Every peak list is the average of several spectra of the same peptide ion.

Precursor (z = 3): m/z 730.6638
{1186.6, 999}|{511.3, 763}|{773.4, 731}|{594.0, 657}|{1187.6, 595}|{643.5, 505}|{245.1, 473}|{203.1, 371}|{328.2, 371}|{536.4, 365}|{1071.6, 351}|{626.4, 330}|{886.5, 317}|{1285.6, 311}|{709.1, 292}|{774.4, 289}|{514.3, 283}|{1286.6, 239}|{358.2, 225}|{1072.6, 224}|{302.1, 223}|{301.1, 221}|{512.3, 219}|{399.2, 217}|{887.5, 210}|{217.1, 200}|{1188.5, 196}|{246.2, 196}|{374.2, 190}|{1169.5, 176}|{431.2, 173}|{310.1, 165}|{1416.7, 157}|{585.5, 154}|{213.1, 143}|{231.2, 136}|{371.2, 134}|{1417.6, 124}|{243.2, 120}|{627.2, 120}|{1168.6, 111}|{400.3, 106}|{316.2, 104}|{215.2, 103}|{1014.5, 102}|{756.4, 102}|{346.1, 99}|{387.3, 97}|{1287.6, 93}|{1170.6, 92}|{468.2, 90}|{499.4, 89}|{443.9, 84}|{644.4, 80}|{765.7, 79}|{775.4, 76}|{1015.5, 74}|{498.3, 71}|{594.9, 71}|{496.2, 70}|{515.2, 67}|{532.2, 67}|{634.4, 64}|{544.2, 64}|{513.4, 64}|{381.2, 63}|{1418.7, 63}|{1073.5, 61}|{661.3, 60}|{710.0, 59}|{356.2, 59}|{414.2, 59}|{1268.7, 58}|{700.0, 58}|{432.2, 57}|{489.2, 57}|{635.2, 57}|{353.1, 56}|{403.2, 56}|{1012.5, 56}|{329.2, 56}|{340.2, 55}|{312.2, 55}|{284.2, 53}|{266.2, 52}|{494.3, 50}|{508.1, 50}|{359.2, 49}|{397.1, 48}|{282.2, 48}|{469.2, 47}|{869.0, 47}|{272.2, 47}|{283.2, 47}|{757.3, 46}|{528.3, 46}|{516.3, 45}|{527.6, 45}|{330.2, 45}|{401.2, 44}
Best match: ETDADEIMVN(deam)GQIFDHQAR - 0.99
Modifications: deamidation on N10; Chemical formula: C91H140N26O35S; Monoisotopic mass: 2188.9695 Da; Bonds covered: 15 of 18; Protein match: Luciferase-like monooxygenase (yhbW, P0ADV5); Location: 301-319; Species: Escherichia coli; Order not shown by the fragments: E1-T2, A4-D5, A18-R19
Peaks accounted for: a2 203.1, b2-H2O 213.1, b2 231.2, y2 246.2, b3-H2O 328.2, b3 346.1, y9^3 358.2, y3 374.2, y6^2 387.3, b4-H2O 399.2, y7^2 443.9, y4 511.3, y4 13C 512.3, b5-H2O 514.3, b5-H2O 13C 515.2, b5 532.2, y9^2 536.4, y10^2 594.0, y5 626.4, y5 13C 627.2, y11-H2O^2 634.4, y11^2 643.5, b6 661.3, y12^2 709.1, y6 773.4, y7 886.5, y8 1014.5, y8 13C 1015.5, y9 1071.6, y9 13C 1072.6, y10-H2O 1168.6, y10-NH3 1169.5, y10-NH3 13C 1170.6, y10 1186.6, y10 13C 1187.6, y11 1285.6, y11 13C 1286.6, y12 1416.7

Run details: The biological material was derived from Escherichia coli. Method used for fragmentation: HCD. MS2 resolution: low (0.5 m/z tolerance).